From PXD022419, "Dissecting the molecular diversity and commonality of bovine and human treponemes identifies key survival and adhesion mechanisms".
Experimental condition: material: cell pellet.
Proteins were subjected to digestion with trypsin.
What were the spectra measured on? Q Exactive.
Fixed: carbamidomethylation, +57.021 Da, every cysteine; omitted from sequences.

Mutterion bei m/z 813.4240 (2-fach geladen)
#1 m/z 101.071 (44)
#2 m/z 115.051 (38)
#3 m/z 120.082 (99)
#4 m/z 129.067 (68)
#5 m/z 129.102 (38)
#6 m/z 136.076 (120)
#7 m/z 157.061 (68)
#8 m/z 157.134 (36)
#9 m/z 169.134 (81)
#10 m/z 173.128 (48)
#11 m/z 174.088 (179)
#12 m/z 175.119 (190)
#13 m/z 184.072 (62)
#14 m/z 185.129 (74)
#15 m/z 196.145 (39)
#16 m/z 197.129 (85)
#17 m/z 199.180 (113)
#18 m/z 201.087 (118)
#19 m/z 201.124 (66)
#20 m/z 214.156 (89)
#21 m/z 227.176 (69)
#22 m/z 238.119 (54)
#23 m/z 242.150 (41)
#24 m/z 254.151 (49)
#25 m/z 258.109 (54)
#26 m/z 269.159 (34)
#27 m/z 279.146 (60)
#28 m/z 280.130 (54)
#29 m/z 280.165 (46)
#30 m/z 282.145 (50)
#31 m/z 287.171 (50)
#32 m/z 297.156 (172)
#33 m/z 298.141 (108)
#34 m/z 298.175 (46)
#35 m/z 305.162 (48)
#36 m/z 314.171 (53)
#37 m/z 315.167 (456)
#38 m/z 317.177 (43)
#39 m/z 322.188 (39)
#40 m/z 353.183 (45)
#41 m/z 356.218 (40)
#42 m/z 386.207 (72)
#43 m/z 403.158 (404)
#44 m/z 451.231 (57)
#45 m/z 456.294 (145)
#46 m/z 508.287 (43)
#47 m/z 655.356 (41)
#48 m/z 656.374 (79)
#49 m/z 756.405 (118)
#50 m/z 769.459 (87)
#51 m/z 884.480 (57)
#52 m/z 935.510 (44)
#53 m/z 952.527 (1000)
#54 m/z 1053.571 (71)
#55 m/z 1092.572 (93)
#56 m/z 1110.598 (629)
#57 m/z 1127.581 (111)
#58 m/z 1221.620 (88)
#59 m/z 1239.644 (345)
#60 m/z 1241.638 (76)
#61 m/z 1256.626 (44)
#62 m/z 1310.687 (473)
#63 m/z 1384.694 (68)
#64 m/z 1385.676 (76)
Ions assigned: 175.119 y1; 456.294 y4; 1127.581 y10; 214.156 a2; 769.459 y7; 656.374 y6; 1384.694 y13; 884.480 y8; 282.145 b3-NH3; 353.183 b4-NH3; 101.071 a1; 1256.626 y11; 242.150 b2
Putative IDs: {"QLGAEGWDIAEPLAR": "probable"}
Mods: none; Precursor error: +7.7 ppm; Matched intensity: 14%; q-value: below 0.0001; Protein match: Single-stranded-DNA-specific exonuclease RecJ (recJ, A0A0B7GSF0); Protein positions: 462-476; Measured neutral mass: 1624.833 Da
Looks chimeric with: NSLAEGTPVTFSVFR [z=2] - 315.167 b3; 322.188 y2; 386.207 b4; 508.287 y4; 655.356 y5; 756.405 y6; 952.527 y8; 1053.571 y9; 1110.598 y10; 1239.644 y11